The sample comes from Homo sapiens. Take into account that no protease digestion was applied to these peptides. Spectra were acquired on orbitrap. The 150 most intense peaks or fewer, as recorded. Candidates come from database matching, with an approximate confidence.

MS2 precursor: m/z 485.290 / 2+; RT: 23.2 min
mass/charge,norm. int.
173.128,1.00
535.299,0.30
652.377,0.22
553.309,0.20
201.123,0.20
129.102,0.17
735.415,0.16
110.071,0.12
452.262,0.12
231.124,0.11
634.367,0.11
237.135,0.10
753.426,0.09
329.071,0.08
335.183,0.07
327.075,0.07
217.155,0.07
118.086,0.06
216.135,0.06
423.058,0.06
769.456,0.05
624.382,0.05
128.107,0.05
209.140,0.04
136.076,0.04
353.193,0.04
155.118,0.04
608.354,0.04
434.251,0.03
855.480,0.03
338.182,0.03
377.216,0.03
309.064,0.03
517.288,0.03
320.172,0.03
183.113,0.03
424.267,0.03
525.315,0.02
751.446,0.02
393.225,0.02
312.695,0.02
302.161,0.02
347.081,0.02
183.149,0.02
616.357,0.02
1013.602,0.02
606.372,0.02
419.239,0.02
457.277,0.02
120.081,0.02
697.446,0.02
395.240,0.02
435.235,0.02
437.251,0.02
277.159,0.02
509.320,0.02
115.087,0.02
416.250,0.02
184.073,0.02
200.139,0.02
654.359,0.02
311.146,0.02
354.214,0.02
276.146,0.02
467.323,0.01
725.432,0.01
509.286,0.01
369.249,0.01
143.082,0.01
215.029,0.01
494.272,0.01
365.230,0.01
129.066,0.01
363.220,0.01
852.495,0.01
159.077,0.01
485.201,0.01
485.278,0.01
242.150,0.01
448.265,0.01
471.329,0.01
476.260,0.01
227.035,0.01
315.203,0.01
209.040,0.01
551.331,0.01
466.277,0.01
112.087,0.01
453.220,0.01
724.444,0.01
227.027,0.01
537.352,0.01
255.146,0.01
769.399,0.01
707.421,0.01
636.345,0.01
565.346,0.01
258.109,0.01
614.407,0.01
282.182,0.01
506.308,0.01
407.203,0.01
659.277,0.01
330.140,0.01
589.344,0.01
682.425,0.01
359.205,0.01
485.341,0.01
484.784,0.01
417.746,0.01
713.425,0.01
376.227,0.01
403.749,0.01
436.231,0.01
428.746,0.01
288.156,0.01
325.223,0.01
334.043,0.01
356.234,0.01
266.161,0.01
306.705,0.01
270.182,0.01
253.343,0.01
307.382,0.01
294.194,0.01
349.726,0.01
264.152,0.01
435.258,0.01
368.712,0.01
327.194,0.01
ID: TVSKHVTVV 99%
Mods: none; Calculated mass: 968.5655 Da; Matched intensity: 66%; From protein: Vacuolar protein sorting-associated protein 45 (VPS45, Q9NRW7); Residues: 327-335; Organism: Homo sapiens; Observed mass: 968.565 Da; Stretches of unproven order: T1-V2
Explained peaks:
y1: 118.086
y2: 217.155
y6: 682.425
y7: 769.456
b2: 201.123
b3: 288.156
b4: 416.250
b5: 553.309
b5 2+: 277.159
b6: 652.377
b7: 753.426
b7 2+: 377.216
b8: 852.495
y7-H2O: 751.446
y7-H2O 2+: 376.227
b2-H2O: 183.113
b5-H2O: 535.299
b6-H2O: 634.367
b7-H2O: 735.415
b8-H2O 2+: 417.746
a2: 173.128
a5: 525.315
a6: 624.382
a7: 725.432
internal-HV-CO: 209.140
internal-SK: 216.135
internal-HV: 237.135
internal-KH: 266.161
internal-VSK: 315.203
internal-HVT-H2O: 320.172
internal-SKH-H2O: 335.183
internal-HVT: 338.182
internal-SKH: 353.193
internal-KHV: 365.230
internal-HVTV: 437.251
internal-VSKH: 452.262
internal-KHVT: 466.277
imm. H: 110.071